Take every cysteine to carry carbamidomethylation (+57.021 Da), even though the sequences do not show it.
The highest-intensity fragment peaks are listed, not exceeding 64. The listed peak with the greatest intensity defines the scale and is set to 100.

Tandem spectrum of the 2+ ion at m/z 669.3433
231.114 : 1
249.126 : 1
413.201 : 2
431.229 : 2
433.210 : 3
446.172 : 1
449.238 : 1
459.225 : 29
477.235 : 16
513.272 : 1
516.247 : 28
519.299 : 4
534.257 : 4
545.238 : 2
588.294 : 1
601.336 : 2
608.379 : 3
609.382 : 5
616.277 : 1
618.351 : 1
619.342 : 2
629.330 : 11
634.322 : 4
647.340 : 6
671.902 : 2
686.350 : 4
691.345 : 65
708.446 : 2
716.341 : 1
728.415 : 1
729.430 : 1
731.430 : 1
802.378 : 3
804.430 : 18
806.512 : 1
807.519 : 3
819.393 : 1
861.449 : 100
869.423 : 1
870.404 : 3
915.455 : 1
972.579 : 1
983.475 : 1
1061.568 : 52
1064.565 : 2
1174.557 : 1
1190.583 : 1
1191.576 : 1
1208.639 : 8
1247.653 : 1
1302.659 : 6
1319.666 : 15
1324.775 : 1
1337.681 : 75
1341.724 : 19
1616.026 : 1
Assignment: EFK[+72.0211]GLGDCLVK 90%
Formula: C59H96N14O19S
Calculated mass: 1336.6697 Da
Precursor error: +1.8 ppm
Matched intensity: 83%
Protein: ADP/ATP translocase 2 (Slc25a5, P51881)
Species: Mus musculus
Observed mass: 1336.672 Da
Identified fragments:
231.114 : 1 none
249.126 : 1 a2
413.201 : 2 none
431.229 : 2 y8^2+
433.210 : 3 none
446.172 : 1 int(LGDC)
449.238 : 1 a3
459.225 : 29 b3-18
477.235 : 16 b3
513.272 : 1 none
516.247 : 28 b4-18
519.299 : 4 y4
534.257 : 4 b4
545.238 : 2 none
588.294 : 1 none
601.336 : 2 none
608.379 : 3 none
609.382 : 5 none
616.277 : 1 none
618.351 : 1 none
619.342 : 2 a5
629.330 : 11 b5-18
634.322 : 4 y5
647.340 : 6 b5
671.902 : 2 none
686.350 : 4 b6-18
691.345 : 65 y6
708.446 : 2 none
716.341 : 1 none
728.415 : 1 none
729.430 : 1 none
731.430 : 1 none
802.378 : 3 none
804.430 : 18 y7
806.512 : 1 none
807.519 : 3 none
819.393 : 1 b7
861.449 : 100 y8
869.423 : 1 none
870.404 : 3 none
915.455 : 1 none
972.579 : 1 none
983.475 : 1 none
1061.568 : 52 y9
1064.565 : 2 none
1174.557 : 1 b10-17
1190.583 : 1 none
1191.576 : 1 b10
1208.639 : 8 y10
1247.653 : 1 none
1302.659 : 6 none
1319.666 : 15 none
1324.775 : 1 none
1337.681 : 75 precursor
1341.724 : 19 none
1616.026 : 1 none

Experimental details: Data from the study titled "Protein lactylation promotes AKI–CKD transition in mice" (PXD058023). Biological source: Mus musculus. The sample: material: kidney. Protein cleavage by trypsin. The spectra were recorded on timsTOF Pro. Peaks come from MaxQuant's processed lists, in which most multiply charged fragments are given as 1+.